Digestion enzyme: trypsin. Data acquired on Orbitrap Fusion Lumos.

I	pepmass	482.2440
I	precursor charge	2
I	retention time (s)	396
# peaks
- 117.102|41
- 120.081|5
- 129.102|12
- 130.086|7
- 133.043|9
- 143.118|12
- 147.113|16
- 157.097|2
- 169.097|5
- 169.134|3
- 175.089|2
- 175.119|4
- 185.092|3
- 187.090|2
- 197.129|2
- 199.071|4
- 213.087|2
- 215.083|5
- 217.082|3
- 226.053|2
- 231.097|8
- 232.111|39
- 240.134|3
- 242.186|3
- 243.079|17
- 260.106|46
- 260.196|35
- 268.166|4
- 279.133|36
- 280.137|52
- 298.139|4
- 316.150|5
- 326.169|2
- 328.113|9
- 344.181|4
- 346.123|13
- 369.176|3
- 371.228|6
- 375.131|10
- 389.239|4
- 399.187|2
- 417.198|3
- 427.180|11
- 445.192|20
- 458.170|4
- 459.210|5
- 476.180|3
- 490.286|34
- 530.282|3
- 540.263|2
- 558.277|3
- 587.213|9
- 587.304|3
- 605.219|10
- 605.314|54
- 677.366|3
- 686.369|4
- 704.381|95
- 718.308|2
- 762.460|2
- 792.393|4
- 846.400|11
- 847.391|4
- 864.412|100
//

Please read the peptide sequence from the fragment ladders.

Precursor neutral mass is 962.473 Da (m/z 482.2440, charge state 2+).

Series: y; read from: C-terminus; start: water plus a proton (19.018):
y1 147.113: +128.095 = K
y2 260.196: +113.083 = L/I
y3 389.239: +129.043 = E
y4 490.286: +101.047 = T
y5 605.314: +115.028 = D
y6 704.381: +99.067 = V
y7 864.412: +160.031 = C(+57.02)
The last y ion falls 99.07 short of MH+, which corresponds to V

Assigned peptide VC[Carbamidomethyl]VDTEIK, theoretical mass 962.474 Da. Note that the steps do not separate L from I.

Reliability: 99%
Identified fragments: 147.113 y1 +K, 260.196 y2 +I, 389.239 y3 +E, 490.286 y4 +T, 605.314 y5 +D, 704.381 y6 +V, 864.412 y7 +C[Carbamidomethyl], 260.106 b2 +VC[Carbamidomethyl], 129.102 y1-H2O, 130.086 y1-NH3, 242.186 y2-H2O, 371.228 y3-H2O, 587.304 y5-H2O, 686.369 y6-H2O, 344.181 y6-NH3++, 846.400 y7-H2O, 847.391 y7-NH3, 232.111 a2, 199.071 int. DT-H2O, 213.087 int. TE-H2O, 217.082 int. DT, 231.097 int. TE, 298.139 int. VDT-H2O, 316.150 int. VDT, 328.113 int. DTE-H2O, 346.123 int. DTE, 375.131 int. C[Carbamidomethyl]VD, 445.192 int. VDTE, 459.210 int. DTEI, 476.180 int. C[Carbamidomethyl]VDT, 133.043 imm(C(cam))